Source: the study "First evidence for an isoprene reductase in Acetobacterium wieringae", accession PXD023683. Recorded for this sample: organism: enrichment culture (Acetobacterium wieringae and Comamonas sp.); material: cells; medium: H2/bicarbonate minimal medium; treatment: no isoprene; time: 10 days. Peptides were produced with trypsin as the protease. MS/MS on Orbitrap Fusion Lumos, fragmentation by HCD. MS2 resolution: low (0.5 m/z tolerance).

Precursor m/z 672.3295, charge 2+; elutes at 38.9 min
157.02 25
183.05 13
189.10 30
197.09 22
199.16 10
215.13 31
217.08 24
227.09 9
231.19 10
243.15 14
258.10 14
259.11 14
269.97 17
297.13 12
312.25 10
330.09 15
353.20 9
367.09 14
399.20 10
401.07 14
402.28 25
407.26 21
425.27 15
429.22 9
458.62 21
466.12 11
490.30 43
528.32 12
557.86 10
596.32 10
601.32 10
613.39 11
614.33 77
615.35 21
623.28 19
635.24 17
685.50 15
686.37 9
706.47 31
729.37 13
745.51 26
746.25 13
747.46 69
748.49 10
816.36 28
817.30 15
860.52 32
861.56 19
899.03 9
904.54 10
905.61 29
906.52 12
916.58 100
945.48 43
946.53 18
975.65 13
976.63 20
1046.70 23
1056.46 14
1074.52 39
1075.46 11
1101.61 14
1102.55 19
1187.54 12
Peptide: [Carbamyl]-LLEEAMPDGPTK (85%)
Formula: C57H94N14O21S
Monoisotopic mass: 1342.6439 Da
Precursor error: +0.4 ppm
Matched intensity: 30%
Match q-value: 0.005
Peak annotations:
614.33: y6
945.48: y9
1074.52: y10
816.36: y8
745.51: y7
402.28: y4
157.02: b1
615.35: y6 isotope
946.53: y9 isotope
817.30: y8 isotope
1056.46: y10-H2O
528.32: b4
1187.54: y11
1075.46: y10 isotope
596.32: y6-H2O
399.20: b3
231.19: y2-NH3